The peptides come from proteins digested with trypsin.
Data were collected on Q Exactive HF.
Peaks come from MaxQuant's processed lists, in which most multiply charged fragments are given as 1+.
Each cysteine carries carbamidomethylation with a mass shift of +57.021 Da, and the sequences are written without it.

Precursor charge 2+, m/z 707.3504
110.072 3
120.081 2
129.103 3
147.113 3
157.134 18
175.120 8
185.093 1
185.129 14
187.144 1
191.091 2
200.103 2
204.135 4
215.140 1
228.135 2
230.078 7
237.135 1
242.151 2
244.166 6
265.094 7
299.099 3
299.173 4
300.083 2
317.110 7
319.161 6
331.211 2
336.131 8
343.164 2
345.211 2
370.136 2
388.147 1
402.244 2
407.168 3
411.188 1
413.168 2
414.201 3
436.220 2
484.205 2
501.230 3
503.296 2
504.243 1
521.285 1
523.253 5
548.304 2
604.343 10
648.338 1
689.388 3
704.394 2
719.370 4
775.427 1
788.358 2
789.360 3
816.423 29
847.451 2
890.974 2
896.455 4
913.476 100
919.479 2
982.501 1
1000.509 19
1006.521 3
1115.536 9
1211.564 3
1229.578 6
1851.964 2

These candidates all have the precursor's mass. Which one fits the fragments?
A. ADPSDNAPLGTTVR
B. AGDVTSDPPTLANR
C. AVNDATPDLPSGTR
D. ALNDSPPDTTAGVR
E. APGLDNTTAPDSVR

Pick D, ALNDSPPDTTAGVR.

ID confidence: 99%
What each peak is:
157.134 → a2
175.120 → y1
185.093 → int SP
185.129 → b2
228.135 → int LN
230.078 → int ND
299.099 → int NDS-H2O
299.173 → b3
317.110 → int NDS
331.211 → y3
343.164 → int LND
402.244 → y4
411.188 → int PPDT
414.201 → b4
484.205 → b5-NH3
501.230 → b5
503.296 → y5
604.343 → y6
719.370 → y7
816.423 → y8
896.455 → y9-NH3
913.476 → y9
982.501 → y10-H2O
1000.509 → y10
1115.536 → y11
1211.564 → y12-H2O
1229.578 → y12